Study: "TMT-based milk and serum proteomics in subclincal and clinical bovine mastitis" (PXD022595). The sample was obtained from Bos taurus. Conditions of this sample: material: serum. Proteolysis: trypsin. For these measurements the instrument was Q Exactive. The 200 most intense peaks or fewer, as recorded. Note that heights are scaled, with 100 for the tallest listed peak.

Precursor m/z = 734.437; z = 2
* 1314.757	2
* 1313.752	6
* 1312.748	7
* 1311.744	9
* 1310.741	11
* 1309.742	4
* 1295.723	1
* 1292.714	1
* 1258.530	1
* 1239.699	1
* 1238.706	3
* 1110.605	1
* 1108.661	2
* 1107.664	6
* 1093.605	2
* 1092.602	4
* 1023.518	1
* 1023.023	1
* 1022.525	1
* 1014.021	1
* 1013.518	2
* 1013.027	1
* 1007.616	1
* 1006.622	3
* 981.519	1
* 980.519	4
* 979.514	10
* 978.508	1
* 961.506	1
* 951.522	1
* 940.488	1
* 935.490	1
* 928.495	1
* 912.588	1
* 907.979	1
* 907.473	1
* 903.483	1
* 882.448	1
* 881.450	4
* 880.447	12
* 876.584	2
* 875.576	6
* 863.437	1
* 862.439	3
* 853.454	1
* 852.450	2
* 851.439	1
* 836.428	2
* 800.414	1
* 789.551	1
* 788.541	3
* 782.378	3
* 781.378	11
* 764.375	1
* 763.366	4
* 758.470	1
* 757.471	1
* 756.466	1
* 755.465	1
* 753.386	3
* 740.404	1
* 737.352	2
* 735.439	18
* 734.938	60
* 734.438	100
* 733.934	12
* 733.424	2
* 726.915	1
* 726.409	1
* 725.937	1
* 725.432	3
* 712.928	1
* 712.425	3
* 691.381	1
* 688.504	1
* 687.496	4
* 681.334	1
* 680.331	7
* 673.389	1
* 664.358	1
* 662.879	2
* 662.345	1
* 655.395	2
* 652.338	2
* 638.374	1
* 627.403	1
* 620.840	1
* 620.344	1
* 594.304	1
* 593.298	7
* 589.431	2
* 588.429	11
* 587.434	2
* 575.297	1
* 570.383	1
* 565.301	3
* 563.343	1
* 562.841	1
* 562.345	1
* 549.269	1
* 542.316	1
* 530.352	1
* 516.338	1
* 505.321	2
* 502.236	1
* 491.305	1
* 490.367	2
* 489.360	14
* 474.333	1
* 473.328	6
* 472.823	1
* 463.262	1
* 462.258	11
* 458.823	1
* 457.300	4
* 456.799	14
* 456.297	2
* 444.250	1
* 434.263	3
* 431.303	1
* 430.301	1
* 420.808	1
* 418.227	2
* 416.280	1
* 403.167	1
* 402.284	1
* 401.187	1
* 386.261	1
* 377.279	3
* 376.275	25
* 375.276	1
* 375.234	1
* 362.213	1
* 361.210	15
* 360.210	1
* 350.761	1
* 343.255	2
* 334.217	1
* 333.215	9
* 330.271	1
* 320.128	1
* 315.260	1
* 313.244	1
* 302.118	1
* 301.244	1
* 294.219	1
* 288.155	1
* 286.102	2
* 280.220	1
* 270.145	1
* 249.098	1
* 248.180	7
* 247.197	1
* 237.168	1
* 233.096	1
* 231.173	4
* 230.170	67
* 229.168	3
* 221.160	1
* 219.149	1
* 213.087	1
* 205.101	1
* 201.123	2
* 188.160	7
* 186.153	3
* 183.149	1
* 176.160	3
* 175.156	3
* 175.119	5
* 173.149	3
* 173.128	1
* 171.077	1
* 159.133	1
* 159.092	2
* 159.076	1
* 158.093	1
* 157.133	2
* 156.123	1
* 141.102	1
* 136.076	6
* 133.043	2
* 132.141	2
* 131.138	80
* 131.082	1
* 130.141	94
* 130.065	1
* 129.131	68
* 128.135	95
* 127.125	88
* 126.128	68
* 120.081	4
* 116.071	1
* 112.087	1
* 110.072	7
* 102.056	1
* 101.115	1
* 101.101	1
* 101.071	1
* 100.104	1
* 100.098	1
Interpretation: (tmt)-MTMSTVVLK(tmt), probability 99%
Elemental formula: C59[13C]8H120N12[15N]2O17S2 | Backbone bonds with an ion: 8 of 8 | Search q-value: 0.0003 | Neutral mass: 1466.859 Da
Fragment ions:
126.128	reporter
127.125	reporter
128.135	reporter
129.131	reporter
130.141	reporter
131.138	reporter
132.141	reporter 13C
173.128	int. TV-CO
201.123	int. TV
205.101	int. TM-CO
230.170	whole tag
231.173	whole tag 13C
233.096	int. TM
270.145	int. STV-H2O
288.155	int. STV
302.118	int. TMS-H2O
320.128	int. TMS
333.215	a1
334.217	a1 13C
361.210	b1
362.213	b1 13C
376.275	y1
377.279	y1 13C
386.261	y5-NH3²⁺
434.263	a2
444.250	b2-H2O
462.258	b2
463.262	b2 13C
489.360	y2
490.367	y2 13C
565.301	a3
588.429	y3
589.431	y3 13C
593.298	b3
594.304	b3 13C
652.338	a4
680.331	b4
681.334	b4 13C
687.496	y4
688.504	y4 13C
725.432	p-H2O²⁺
725.937	p-H2O²⁺ 13C
734.438	p²⁺
734.938	p²⁺ 13C
735.439	p²⁺ 13C2
753.386	a5
763.366	b5-H2O
764.375	b5-H2O 13C
781.378	b5
782.378	b5 13C
788.541	y5
789.551	y5 13C
852.450	a6
853.454	a6 13C
862.439	b6-H2O
863.437	b6-H2O 13C
875.576	y6
876.584	y6 13C
880.447	b6
881.450	b6 13C
882.448	b6 13C2
951.522	a7
961.506	b7-H2O
979.514	b7
980.519	b7 13C
981.519	b7 13C2
1006.622	y7
1007.616	y7 13C
1092.602	b8
1093.605	b8 13C
1107.664	y8
1108.661	y8 13C